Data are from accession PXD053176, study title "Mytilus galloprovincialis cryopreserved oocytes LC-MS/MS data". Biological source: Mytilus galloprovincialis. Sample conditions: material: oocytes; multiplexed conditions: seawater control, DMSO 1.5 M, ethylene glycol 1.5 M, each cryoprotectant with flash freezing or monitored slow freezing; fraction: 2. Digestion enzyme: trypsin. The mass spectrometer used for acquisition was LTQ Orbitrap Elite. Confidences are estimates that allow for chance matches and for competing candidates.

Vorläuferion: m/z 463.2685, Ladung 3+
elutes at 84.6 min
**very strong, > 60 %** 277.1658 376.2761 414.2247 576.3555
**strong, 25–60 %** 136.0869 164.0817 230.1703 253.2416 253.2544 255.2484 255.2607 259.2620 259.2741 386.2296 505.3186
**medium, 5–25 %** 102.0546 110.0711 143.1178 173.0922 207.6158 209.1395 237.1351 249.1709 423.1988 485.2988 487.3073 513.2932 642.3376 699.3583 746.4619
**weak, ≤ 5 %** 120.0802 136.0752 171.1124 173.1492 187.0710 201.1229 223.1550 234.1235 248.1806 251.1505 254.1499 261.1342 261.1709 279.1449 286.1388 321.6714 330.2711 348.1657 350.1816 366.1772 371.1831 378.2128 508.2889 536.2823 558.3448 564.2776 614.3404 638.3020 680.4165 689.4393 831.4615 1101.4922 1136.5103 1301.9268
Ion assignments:
376.2761  y1
505.3186  y2
689.4393  y4
746.4619  y5
513.2932  b4
642.3376  b5
321.6714  b5++
699.3583  b6
350.1816  b6++
487.3073  y2-H2O
485.2988  a4
614.3404  a5
102.0546  imm(E)
230.1703  cleaved tag
Interpretation: LRGWEGALEK(tmt) - 70% / LRGWEGLAEK(tmt) - 25%
Observed mass: 1386.784 Da